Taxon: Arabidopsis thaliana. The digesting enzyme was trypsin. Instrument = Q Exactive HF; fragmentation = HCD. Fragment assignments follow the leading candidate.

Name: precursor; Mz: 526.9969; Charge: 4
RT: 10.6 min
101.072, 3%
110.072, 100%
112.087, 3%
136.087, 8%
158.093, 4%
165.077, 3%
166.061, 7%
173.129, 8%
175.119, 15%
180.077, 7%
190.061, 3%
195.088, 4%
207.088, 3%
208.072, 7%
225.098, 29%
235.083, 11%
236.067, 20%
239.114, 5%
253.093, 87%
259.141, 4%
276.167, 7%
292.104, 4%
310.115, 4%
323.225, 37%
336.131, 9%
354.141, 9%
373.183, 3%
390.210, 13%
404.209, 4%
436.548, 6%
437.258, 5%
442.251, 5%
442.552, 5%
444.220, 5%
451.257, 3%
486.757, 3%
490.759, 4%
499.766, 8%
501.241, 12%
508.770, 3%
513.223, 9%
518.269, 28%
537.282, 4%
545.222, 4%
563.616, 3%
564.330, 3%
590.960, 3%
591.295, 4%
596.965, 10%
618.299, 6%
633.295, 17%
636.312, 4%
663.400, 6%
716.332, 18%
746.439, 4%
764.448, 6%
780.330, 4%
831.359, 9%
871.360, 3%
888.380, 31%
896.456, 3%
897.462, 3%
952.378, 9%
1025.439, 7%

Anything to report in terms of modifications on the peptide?
Yes, modified as follows: a TMTpro tag on the N-terminus and oxidation on M11.

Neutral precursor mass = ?
2103.958 Da, i.e. (m/z − 1.00728) × 4.

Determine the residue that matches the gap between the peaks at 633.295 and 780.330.
The step is 147.035; methionine (M) with oxidation has residue mass 147.035 and matches it.

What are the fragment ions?
y1 +R = 175.119; y2 +T = 276.167; y3 +N = 390.210; y4 +Q = 518.269; y5 +D = 633.295; y6 +M[Oxidation] = 780.330; y8 +GD = 952.378; y9^2 +H = 545.222; b7^2 = 508.770; b9^3 +HG = 404.209; b10^3 +D = 442.552; y1-17 = 158.093; y2-17 = 259.141; y3-17 = 373.183; y4-17 = 501.241; y6-64 = 716.332; y7-64 = 831.359; y8-64 = 888.380; y9-64 = 1025.439; y9-64^2 = 513.223; b7-18^2 = 499.766; HGD internal = 310.115; immonium Q = 101.072; immonium H = 110.072; immonium R-17 = 112.087

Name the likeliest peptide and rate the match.
[TMTpro]-DHTVSATHGDM[Oxidation]DQNTR (99%)

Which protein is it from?
Eukaryotic initiation factor 4A-1 (EIF4A1, P41376), residues 302 to 317 (not unique: other genes encoding it, 7).

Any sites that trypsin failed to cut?
Zero missed sites.